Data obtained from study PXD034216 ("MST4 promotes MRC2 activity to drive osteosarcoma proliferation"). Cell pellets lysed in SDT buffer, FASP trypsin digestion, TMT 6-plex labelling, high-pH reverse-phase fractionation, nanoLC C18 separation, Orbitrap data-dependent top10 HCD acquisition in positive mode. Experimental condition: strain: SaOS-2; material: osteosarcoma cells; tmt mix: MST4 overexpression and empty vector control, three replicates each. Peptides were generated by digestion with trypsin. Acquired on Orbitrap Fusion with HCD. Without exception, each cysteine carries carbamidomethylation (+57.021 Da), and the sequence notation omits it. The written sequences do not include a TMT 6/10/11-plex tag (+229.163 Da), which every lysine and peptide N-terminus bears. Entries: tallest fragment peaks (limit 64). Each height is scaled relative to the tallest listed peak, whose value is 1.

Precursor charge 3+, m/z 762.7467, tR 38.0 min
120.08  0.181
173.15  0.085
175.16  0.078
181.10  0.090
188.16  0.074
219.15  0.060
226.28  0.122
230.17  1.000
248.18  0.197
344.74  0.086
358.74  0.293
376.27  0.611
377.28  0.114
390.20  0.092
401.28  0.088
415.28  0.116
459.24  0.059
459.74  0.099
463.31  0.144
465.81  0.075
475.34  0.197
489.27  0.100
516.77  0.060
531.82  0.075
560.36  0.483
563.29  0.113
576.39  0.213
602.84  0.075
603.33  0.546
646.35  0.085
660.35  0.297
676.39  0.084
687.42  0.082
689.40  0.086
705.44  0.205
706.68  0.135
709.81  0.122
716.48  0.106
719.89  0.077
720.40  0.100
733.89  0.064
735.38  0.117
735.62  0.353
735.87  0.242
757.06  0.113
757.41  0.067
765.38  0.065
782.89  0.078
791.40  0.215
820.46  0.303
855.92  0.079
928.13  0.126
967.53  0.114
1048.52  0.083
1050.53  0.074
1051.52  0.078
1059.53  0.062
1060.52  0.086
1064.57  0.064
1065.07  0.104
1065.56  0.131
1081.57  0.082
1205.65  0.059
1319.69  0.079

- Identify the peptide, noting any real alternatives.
  KEITCDNFDETVK
P(correct): 0.99

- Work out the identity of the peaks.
  Imm-F 120.08
tag ion 230.17
b2++ 358.74
y1 376.27
b3++ 415.28
b4++ 465.81
y2 475.34
y3 576.39
b6++ 603.33
b7++ 660.35
y4-H2O 687.42
y4 705.44
b2 716.48
b8++ 733.89
parent-NH3+++ 757.06
b9-NH3++ 782.89
b9++ 791.40
y5 820.46
b10++ 855.92
y6 967.53
y7 1081.57
b6 1205.65
b7 1319.69

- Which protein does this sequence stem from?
  Structural maintenance of chromosomes flexible hinge domain-containing protein 1 (SMCHD1, A6NHR9), residues 80 to 92.

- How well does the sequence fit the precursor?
  The m/z should be 762.7467 in theory, so the error is 0.0 ppm.